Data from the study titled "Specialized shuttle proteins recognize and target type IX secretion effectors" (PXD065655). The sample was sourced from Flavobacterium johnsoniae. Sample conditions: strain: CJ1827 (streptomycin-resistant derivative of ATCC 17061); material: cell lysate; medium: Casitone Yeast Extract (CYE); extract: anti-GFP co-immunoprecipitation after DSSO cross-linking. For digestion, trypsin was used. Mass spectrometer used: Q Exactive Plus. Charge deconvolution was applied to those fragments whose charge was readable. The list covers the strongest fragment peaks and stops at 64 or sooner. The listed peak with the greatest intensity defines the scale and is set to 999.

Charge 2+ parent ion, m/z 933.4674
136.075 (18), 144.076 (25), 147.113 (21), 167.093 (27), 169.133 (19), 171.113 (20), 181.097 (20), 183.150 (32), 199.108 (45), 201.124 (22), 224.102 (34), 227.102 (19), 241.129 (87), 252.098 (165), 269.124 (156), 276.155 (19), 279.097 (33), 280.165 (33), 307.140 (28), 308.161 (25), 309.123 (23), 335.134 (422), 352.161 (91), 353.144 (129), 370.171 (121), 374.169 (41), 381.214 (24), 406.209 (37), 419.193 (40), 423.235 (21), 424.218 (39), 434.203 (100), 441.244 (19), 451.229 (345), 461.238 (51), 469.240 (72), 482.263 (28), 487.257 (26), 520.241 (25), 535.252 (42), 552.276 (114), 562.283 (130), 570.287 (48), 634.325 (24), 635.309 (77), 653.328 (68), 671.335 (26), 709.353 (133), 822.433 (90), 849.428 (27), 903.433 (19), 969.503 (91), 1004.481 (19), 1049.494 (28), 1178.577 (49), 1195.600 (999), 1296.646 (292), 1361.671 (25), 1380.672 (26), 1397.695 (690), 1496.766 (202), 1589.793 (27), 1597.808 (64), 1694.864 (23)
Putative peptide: [Carbamidomethyl]-NPTVTTPEFLFTNAEK
Estimated confidence: 80%
Alternatives: nothing close
Peak labels: 147.113 (y1), 276.155 (y2), 461.238 (y4), 562.283 (y5), 709.353 (y6), 822.433 (y7), 969.503 (y8), 1195.600 (y10), 1296.646 (y11), 1397.695 (y12), 1496.766 (y13), 1597.808 (y14), 1694.864 (y15), 269.124 (b2), 370.171 (b3), 469.240 (b4), 570.287 (b5), 671.335 (b6), 1178.577 (y10-NH3), 1380.672 (y12-NH3), 252.098 (b2-NH3), 352.161 (b3-H2O), 353.144 (b3-NH3), 451.229 (b4-H2O), 552.276 (b5-H2O), 653.328 (b6-H2O), 144.076 (a1), 241.129 (a2), 441.244 (a4), 171.113 (int PT-CO), 181.097 (int PT-H2O), 199.108 (int PT), 201.124 (int TV), 227.102 (int PE), 374.169 (int PEF), 434.203 (int FTNA), 487.257 (int PEFL), 634.325 (int PEFLF)